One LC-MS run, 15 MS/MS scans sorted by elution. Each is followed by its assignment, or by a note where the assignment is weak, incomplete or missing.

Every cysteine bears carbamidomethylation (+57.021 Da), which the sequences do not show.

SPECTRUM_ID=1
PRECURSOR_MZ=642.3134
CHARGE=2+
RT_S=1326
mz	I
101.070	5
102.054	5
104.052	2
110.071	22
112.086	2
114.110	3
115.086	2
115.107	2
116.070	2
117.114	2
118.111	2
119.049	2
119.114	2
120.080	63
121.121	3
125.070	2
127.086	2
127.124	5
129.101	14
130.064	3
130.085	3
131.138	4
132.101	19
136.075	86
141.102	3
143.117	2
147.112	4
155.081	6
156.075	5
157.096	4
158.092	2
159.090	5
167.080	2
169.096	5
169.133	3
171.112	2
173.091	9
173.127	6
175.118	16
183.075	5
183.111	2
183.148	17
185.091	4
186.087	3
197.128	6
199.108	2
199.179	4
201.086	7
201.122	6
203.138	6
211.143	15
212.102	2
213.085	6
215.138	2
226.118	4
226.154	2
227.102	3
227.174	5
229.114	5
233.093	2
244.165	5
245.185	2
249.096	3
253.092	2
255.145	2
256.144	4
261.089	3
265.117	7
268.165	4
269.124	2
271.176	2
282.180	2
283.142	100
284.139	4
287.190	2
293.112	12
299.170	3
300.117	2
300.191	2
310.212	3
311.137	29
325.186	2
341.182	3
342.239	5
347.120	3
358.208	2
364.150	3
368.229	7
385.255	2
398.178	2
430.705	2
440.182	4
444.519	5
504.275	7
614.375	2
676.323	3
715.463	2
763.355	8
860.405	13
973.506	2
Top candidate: YFLPSGDSIER (0.75)
Fragment ions:
y_1: 175.118
y_4: 504.275
y_6: 676.323
y_7: 763.355
y_8: 860.405
y_8 2+: 430.705
b_2: 311.137
y_1-NH3: 158.092
a_2: 283.142
int PS-CO: 157.096
int PS-H2O: 167.080
int SI-CO: 173.127
int SI-H2O: 183.111
int LP-CO: 183.148
int PS: 185.091
int SI: 201.122
int LP: 211.143
int SGDS: 347.120
int FLP: 358.208
imm(E): 102.054
imm(R-NH3): 112.086
imm(F): 120.080
imm(Y): 136.075

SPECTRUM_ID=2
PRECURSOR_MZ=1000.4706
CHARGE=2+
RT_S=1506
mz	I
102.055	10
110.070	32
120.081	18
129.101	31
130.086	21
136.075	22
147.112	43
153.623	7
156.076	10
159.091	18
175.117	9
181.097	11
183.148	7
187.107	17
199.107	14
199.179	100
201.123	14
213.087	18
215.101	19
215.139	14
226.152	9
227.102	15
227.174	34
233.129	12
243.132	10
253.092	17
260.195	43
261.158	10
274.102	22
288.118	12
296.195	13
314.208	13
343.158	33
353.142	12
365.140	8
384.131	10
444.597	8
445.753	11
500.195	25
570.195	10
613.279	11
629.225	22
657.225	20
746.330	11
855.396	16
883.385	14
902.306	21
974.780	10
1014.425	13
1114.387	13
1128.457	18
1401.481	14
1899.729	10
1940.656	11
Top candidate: LISADMDHMNPDSAEILK (0.90)
Fragment ions:
y_1: 147.112
y_2: 260.195
b_2: 227.174
b_3: 314.208
b_7: 746.330
b_8: 883.385
b_9: 1014.425
b_10: 1128.457
b_11 2+: 613.279
y_1-H2O: 129.101
y_1-NH3: 130.086
b_3-H2O: 296.195
a_2: 199.179
a_8: 855.396
int SAD: 274.102
int SAE: 288.118
int MDH: 384.131
int PDSAE: 500.195
imm(E): 102.055
imm(H): 110.070

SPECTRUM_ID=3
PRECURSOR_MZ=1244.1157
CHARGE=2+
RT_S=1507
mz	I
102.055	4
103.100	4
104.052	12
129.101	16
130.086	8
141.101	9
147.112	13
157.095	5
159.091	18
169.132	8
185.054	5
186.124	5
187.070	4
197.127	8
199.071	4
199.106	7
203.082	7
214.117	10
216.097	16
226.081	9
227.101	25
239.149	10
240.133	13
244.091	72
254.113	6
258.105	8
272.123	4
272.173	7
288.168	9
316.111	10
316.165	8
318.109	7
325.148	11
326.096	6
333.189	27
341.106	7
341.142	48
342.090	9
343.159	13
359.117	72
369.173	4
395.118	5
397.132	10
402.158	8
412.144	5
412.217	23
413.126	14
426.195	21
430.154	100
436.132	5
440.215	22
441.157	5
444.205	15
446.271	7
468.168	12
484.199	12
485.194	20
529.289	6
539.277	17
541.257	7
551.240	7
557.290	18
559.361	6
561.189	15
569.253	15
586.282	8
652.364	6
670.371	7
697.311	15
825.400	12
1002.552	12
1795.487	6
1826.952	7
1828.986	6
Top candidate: NEDAMVPENVEQKPSSATIIWK isolated at M+1 (0.90)
Fragment ions:
y_1: 147.112
y_2: 333.189
y_3: 446.271
y_4: 559.361
y_9: 1002.552
y_16: 1826.952
b_2: 244.091
b_3: 359.117
b_4: 430.154
b_5: 561.189
y_1-H2O: 129.101
y_1-NH3: 130.086
y_2-NH3: 316.165
b_2-H2O: 226.081
b_3-H2O: 341.106
b_3-NH3: 342.090
b_4-H2O: 412.144
b_4-NH3: 413.126
a_2: 216.097
a_4: 402.158
int VP-CO: 169.132
int NV-CO: 186.124
int DA: 187.070
int VP: 197.127
int PE-CO: 199.106
int AM: 203.082
int NV: 214.117
int PE: 227.101
int PSS-H2O: 254.113
int EQ: 258.105
int PSS: 272.123
int EDA: 316.111
int DAM: 318.109
int ENV-H2O: 325.148
int PEN: 341.142
int ENV: 343.159
int VPEN: 440.215
int PSSAT: 444.205
int PSSATI: 557.290
int PENVE: 569.253
int PENVEQ: 697.311
imm(E): 102.055
imm(M): 104.052
imm(W): 159.091

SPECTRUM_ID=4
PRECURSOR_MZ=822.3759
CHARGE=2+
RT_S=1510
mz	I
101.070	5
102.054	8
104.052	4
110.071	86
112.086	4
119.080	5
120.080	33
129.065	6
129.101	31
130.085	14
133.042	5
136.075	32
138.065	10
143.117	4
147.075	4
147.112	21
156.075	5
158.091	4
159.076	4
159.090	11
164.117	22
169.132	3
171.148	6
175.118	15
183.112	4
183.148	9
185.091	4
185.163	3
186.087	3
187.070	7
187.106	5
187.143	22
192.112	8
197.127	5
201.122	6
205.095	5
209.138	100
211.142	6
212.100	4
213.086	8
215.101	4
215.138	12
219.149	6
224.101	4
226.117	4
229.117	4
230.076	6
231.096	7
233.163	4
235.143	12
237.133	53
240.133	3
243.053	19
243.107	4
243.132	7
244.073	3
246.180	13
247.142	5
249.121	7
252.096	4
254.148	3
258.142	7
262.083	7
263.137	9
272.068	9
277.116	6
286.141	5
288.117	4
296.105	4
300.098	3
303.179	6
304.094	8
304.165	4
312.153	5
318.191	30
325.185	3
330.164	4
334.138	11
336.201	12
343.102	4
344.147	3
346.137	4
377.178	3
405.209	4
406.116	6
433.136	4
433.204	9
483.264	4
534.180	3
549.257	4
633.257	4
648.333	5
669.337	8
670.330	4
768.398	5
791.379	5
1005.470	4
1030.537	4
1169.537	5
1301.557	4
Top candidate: TLTCYVDEISTGER (0.40)
Fragment ions:
y_1: 175.118
y_2: 304.165
y_5: 549.257
y_7: 791.379
y_9: 1005.470
b_2: 215.138
y_1-NH3: 158.091
y_3-NH3: 344.147
b_2-H2O: 197.127
a_2: 187.143
imm(E): 102.054
imm(R-NH3): 112.086
imm(C(cam)): 133.042
imm(Y): 136.075

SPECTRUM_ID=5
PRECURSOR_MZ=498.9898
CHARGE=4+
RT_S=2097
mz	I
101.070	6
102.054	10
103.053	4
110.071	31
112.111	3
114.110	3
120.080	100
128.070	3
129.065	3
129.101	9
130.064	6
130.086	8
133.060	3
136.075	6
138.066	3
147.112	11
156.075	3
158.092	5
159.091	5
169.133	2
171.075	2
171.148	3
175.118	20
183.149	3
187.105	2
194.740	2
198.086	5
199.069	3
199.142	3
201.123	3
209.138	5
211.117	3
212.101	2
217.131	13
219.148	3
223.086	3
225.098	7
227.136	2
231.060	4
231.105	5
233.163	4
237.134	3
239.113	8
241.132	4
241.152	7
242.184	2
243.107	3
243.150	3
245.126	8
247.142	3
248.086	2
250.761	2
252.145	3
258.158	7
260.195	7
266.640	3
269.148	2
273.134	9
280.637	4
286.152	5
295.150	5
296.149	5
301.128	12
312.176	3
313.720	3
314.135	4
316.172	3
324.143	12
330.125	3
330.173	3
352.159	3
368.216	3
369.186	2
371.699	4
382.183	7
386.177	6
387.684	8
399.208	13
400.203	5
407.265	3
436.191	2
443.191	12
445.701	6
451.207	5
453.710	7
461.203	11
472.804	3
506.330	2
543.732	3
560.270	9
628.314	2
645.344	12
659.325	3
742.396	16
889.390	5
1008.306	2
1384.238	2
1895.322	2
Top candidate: HWHVVDDQSFPFVSHR (0.99)
Fragment ions:
y_1: 175.118
y_2: 312.176
y_3: 399.208
y_5: 645.344
y_6: 742.396
y_6 2+: 371.699
b_2: 324.143
b_3: 461.203
b_3 2+: 231.105
b_4: 560.270
b_4 2+: 280.637
b_5 2+: 330.173
b_6 2+: 387.684
b_7: 889.390
y_1-NH3: 158.092
y_2-NH3: 295.150
y_3-NH3: 382.183
y_5-NH3: 628.314
b_3-H2O: 443.191
b_7-H2O 2+: 436.191
a_2: 296.149
int VV-CO: 171.148
int VS: 187.105
int VV: 199.142
int HV-CO: 209.138
int FP-CO: 217.131
int FV-CO: 219.148
int SH: 225.098
int DD: 231.060
int HV: 237.134
int FP: 245.126
int FV: 247.142
imm(Q): 101.070
imm(H): 110.071
imm(F): 120.080
imm(W): 159.091

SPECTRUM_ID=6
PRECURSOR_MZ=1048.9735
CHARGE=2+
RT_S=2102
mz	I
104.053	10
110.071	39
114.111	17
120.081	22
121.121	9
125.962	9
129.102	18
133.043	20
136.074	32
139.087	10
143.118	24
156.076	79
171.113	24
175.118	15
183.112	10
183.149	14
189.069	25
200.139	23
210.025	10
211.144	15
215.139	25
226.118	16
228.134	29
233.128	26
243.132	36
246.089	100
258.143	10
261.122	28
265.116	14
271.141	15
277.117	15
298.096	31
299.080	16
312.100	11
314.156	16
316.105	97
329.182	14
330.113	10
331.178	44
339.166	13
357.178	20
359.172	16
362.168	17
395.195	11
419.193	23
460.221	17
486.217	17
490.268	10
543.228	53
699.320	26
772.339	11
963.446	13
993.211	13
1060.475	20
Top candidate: MGGLELASDYPYTGVGGICH (0.99)
Fragment ions:
y_1: 156.076
y_2: 316.105
y_4: 486.217
y_5: 543.228
y_7: 699.320
y_9: 963.446
y_10: 1060.475
b_2: 189.069
b_3: 246.089
b_4: 359.172
y_2-H2O: 298.096
a_4: 331.178
int GL-CO: 143.118
int GL: 171.113
int LE-CO: 215.139
int GGL: 228.134
int YP-CO: 233.128
int LE: 243.132
int TGV: 258.143
int YP: 261.122
int YT: 265.116
int GVGG: 271.141
int PYT: 362.168
imm(M): 104.053
imm(H): 110.071
imm(C(cam)): 133.043
imm(Y): 136.074

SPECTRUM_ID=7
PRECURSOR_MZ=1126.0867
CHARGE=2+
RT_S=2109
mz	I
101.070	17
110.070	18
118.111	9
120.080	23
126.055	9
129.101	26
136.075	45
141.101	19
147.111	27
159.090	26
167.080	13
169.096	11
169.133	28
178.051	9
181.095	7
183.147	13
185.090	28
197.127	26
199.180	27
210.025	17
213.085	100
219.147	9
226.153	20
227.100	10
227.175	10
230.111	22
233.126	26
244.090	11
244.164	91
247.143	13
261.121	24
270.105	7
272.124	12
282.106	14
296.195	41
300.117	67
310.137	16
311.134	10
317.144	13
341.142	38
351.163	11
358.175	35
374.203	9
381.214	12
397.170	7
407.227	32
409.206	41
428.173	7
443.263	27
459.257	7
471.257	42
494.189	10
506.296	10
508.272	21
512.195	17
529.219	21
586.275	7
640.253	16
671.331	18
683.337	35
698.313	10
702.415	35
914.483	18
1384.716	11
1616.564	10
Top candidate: LIPDSPDQPPYIPDPVVYPK isolated at M+1 (0.90)
Fragment ions:
y_1: 147.111
y_2: 244.164
y_3: 407.227
y_4: 506.296
y_6: 702.415
b_2: 227.175
y_1-H2O: 129.101
y_2-H2O: 226.153
b_5-H2O: 508.272
a_2: 199.180
int PDS-H2O: 282.106
int PVV: 296.195
int PDS: 300.117
int PDP: 310.137
int PDQ: 341.142
int PPY: 358.175
int PYI: 374.203
int PDSP: 397.170
int PDPV: 409.206
int SPDQ: 428.173
int PVVY: 459.257
int PPYI: 471.257
int PDSPD: 512.195
int PDSPDQ: 640.253
int PPYIPD: 683.337
int PDQPPY: 698.313
imm(Q): 101.070
imm(Y): 136.075

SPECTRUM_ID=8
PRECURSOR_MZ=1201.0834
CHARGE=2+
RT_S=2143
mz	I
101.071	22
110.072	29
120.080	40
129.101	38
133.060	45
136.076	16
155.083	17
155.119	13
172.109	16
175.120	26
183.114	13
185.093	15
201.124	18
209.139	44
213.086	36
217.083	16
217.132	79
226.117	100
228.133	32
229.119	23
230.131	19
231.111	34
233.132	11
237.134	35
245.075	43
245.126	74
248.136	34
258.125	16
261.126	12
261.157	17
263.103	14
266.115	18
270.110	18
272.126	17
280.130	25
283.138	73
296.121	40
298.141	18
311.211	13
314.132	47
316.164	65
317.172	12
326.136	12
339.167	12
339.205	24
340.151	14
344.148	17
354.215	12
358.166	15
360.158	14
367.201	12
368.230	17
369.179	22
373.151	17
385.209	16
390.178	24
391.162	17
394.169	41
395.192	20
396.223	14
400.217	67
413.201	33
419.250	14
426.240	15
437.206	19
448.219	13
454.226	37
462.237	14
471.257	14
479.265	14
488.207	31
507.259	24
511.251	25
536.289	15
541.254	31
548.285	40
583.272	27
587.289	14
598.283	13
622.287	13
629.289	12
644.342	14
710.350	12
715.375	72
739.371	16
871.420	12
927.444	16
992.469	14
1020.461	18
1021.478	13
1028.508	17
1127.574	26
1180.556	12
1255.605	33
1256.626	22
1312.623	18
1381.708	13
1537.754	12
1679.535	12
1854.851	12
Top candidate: KVGDPFAPDTVQGPQIDEVQFN (0.99)
Fragment ions:
y_1: 133.060
y_2: 280.130
y_4: 507.259
y_8: 992.469
b_4: 400.217
b_6: 644.342
b_7: 715.375
b_9: 927.444
b_10: 1028.508
b_11: 1127.574
b_15: 1537.754
y_2-NH3: 263.103
y_3-H2O: 390.178
y_3-NH3: 391.162
b_5-H2O: 479.265
imm(Q): 101.071
imm(F): 120.080

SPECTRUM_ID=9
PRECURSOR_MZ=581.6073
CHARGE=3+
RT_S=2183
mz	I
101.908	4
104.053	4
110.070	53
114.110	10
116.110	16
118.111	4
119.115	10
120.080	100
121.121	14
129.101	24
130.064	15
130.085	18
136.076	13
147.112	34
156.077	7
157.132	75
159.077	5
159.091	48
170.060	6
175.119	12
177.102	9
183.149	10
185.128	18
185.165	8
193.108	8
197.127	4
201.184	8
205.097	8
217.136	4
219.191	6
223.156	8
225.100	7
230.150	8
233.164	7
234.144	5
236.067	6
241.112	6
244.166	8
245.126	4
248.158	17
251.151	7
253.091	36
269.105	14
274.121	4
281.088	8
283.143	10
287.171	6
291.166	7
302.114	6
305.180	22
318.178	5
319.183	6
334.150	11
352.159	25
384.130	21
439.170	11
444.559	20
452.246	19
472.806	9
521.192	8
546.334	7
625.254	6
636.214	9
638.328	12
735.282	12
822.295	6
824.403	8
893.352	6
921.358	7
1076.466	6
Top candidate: AIVDHMHDWWFGTK (0.99)
Fragment ions:
y_1: 147.112
y_2: 248.158
y_3: 305.180
y_4: 452.246
y_5: 638.328
y_6: 824.403
b_2: 185.128
y_1-H2O: 129.101
y_1-NH3: 130.085
y_2-H2O: 230.150
y_3-H2O: 287.171
a_2: 157.132
int FG-CO: 177.102
int FG: 205.097
int HM-CO: 241.112
int DH: 253.091
int HM: 269.105
int DW: 302.114
int WF: 334.150
int VDH: 352.159
int DHM: 384.130
int HDW: 439.170
int DHMH: 521.192
imm(M): 104.053
imm(H): 110.070
imm(F): 120.080
imm(W): 159.091

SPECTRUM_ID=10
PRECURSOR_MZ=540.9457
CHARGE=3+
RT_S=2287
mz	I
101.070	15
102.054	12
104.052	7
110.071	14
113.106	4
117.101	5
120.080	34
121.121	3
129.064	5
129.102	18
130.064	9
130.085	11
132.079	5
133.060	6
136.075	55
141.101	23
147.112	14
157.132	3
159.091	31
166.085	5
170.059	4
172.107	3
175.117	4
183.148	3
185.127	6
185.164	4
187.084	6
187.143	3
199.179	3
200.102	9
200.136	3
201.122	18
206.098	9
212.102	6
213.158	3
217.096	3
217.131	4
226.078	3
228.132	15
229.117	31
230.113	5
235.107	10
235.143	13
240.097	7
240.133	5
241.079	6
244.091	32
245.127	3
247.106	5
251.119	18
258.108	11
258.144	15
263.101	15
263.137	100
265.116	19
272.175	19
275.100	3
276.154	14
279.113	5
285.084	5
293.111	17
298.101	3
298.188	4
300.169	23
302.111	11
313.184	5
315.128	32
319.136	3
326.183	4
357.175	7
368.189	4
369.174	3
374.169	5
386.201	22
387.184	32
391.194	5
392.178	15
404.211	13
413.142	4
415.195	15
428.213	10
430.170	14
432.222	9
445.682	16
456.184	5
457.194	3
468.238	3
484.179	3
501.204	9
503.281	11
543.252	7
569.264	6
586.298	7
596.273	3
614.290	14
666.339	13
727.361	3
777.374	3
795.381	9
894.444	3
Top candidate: LWDQAIVEYVQEK (0.99)
Fragment ions:
y_1: 147.112
y_2: 276.154
y_3: 404.211
y_4: 503.281
y_5: 666.339
y_6: 795.381
y_7: 894.444
b_2: 300.169
b_3: 415.195
b_4: 543.252
b_5: 614.290
y_1-H2O: 129.102
y_1-NH3: 130.085
y_2-H2O: 258.144
y_3-H2O: 386.201
y_3-NH3: 387.184
y_6-H2O: 777.374
b_5-H2O: 596.273
a_2: 272.175
a_5: 586.298
int QAI: 313.184
int DQA: 315.128
int VQE: 357.175
int VEY-H2O: 374.169
int YVQ: 391.194
int VEY: 392.178
int DQAI: 428.213
int WDQ: 430.170
int WDQA: 501.204
imm(Q): 101.070
imm(E): 102.054
imm(Y): 136.075
imm(W): 159.091

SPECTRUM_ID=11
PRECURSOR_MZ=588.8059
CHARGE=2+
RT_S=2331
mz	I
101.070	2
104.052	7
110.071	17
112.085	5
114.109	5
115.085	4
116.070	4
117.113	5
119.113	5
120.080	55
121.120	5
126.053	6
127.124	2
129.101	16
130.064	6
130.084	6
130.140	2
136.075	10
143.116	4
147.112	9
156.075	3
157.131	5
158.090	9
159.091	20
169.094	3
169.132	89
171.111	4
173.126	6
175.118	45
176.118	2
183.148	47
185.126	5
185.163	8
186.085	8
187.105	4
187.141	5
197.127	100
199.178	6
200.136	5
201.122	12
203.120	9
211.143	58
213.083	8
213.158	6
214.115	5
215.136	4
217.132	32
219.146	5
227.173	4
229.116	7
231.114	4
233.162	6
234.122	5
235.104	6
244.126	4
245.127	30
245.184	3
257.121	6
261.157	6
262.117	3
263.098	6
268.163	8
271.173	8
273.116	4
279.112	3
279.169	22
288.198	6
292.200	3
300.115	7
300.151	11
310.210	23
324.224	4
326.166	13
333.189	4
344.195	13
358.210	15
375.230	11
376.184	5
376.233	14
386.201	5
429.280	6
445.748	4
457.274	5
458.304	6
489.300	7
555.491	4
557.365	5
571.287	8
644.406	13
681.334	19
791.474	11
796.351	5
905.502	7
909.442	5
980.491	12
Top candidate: PVALDFMLDR (0.98)
Fragment ions:
y_1: 175.118
y_5: 681.334
y_6: 796.351
y_7: 909.442
y_8: 980.491
b_2: 197.127
b_3: 268.163
y_1-NH3: 158.090
y_2-NH3: 273.116
y_3-NH3: 386.201
a_2: 169.132
int ALD: 300.151
int LDF: 376.184
imm(M): 104.052
imm(R-NH3): 112.085
imm(F): 120.080

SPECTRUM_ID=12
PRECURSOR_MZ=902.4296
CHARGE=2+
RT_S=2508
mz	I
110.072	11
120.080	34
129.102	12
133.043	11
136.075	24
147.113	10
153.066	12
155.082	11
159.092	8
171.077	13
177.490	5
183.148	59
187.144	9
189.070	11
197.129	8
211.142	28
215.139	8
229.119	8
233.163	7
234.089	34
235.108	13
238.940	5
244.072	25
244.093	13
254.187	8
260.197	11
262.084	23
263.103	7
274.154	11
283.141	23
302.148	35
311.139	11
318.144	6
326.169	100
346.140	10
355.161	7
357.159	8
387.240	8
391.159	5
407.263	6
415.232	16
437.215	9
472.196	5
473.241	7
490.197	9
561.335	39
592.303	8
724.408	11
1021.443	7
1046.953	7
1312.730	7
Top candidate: CTLDQFESVYPGFLK (0.99)
Fragment ions:
y_1: 147.113
y_2: 260.197
y_3: 407.263
y_5: 561.335
y_6: 724.408
b_2: 262.084
b_4: 490.197
y_1-H2O: 129.102
b_2-H2O: 244.072
b_3-H2O: 357.159
a_1: 133.043
a_2: 234.089
int PGF: 302.148
int YPG: 318.144
int DQF: 391.159
int PGFL: 415.232
imm(F): 120.080
imm(Y): 136.075

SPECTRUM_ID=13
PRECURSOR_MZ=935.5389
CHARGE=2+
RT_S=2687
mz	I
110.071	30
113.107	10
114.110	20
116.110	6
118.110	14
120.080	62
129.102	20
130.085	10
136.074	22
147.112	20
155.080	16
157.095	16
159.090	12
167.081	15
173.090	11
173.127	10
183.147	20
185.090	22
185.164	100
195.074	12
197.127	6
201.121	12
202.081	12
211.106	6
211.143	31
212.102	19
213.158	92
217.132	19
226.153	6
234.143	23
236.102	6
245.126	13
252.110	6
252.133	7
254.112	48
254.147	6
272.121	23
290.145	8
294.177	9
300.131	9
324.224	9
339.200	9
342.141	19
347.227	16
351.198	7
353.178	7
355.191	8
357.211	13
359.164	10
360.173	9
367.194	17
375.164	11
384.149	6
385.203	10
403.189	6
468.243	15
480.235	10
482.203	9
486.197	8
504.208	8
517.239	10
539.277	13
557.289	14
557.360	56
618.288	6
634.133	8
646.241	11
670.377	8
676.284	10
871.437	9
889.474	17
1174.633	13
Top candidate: LVVPSSLTAISNMPLLSK (0.90)
Fragment ions:
y_1: 147.112
y_2: 234.143
y_3: 347.227
y_5: 557.360
y_8: 889.474
y_11: 1174.633
b_2: 213.158
y_1-H2O: 129.102
y_1-NH3: 130.085
a_2: 185.164
int PSS-H2O: 254.112
int PSS: 272.121
int PLL: 324.224
int PSSL: 385.203
int PSSLTA: 557.289

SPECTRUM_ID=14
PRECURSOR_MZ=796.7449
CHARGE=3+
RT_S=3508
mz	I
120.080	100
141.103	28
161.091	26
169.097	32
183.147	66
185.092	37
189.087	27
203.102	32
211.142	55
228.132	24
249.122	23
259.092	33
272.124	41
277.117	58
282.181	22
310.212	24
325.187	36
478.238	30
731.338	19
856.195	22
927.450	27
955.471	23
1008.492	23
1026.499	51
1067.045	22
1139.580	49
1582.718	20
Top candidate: APLSKDEVDALFEELNPLVSTT (0.60)
Fragment ions:
b_2: 169.097
b_3: 282.181
b_9: 955.471
b_9 2+: 478.238
b_10: 1026.499
b_11: 1139.580
y_2-H2O: 203.102
b_10-H2O: 1008.492
a_2: 141.103
int ST-CO: 161.091
int PL-CO: 183.147
int ST: 189.087
int PL: 211.142
int LN: 228.132
int FE-CO: 249.122
int EE: 259.092
int FE: 277.117
int PLV: 310.212
int LNP: 325.187
imm(F): 120.080

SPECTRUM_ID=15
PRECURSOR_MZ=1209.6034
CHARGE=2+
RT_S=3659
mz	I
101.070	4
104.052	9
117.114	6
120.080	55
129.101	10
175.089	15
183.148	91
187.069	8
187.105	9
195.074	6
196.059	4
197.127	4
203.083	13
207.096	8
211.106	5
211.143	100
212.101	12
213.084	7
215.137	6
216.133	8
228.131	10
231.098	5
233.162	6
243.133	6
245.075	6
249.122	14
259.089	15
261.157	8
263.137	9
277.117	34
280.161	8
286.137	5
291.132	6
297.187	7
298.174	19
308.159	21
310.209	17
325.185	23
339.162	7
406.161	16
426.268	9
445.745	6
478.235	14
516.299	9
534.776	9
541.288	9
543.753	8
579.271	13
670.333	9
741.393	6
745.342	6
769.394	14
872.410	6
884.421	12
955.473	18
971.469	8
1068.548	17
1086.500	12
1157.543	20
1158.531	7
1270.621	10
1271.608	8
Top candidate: MAPLSKDEVDALFEELNPLVST (0.90)
Fragment ions:
y_2: 207.096
y_5: 516.299
b_2: 203.083
b_8: 872.410
b_9: 971.469
b_10: 1086.500
b_11: 1157.543
b_11 2+: 579.271
b_12: 1270.621
a_2: 175.089
int PLS-H2O: 280.161
int VDA: 286.137
int PLS: 298.174
int PLV: 310.209
int LNP: 325.185
int FEE: 406.161
int PLSK: 426.268
int PLSKDE: 670.333
imm(M): 104.052
imm(F): 120.080

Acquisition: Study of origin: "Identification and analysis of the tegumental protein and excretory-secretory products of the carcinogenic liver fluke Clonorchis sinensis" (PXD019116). The study's record names Rattus norvegicus and Clonorchis sinensis. Proteins in urea lysis buffer were acetone precipitated, reduced, alkylated and trypsin digested, then desalted on Strata X SPE. NanoLC (EASY-nLC 1000, C18) coupled to an LTQ Orbitrap Elite, data-dependent top-20 HCD. Sample details: time: adult stage. Digested with trypsin. Data acquired on LTQ Orbitrap Elite.